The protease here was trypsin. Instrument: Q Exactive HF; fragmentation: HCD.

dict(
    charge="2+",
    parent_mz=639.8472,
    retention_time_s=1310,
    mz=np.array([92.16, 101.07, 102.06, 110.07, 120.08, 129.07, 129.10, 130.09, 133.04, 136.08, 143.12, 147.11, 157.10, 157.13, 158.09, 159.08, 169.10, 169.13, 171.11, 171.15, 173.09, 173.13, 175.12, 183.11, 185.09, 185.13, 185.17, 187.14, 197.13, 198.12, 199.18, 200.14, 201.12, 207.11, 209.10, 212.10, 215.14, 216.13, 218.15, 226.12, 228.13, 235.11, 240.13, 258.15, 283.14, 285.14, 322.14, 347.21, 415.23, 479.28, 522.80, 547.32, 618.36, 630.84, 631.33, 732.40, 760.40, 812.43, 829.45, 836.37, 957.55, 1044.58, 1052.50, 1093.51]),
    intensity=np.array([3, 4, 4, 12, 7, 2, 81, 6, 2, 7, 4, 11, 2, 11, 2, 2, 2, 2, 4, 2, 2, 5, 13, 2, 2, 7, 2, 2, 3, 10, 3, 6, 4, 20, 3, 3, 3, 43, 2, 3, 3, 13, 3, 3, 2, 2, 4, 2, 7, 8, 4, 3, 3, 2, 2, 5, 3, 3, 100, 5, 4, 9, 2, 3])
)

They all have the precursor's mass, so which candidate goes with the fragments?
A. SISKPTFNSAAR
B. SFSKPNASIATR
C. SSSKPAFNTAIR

(B)
Looking at matched b and y ions, we get 2 for A, 13 for B and 1 for C.

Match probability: 99%
Fragment ions:
  175.12 y(1)
  347.21 y(3)
  547.32 y(5)
  618.36 y(6)
  732.40 y(7)
  829.45 y(8)
  415.23 y(8) 2+
  957.55 y(9)
  479.28 y(9) 2+
  1044.58 y(10)
  522.80 y(10) 2+
  235.11 b(2)
  322.14 b(3)
  158.09 y(1)-NH3
  812.43 y(8)-NH3
  207.11 a(2)
  630.84 precursor-H2O 2+
  631.33 precursor-NH3 2+
  157.13 internal-IA-CO
  159.08 internal-AS
  173.09 internal-AT
  173.13 internal-SI-CO
  183.11 internal-SI-H2O
  185.13 internal-IA
  198.12 internal-SK-H2O
  201.12 internal-SI
  212.10 internal-PN
  216.13 internal-SK
  283.14 internal-PNA
  120.08 F immonium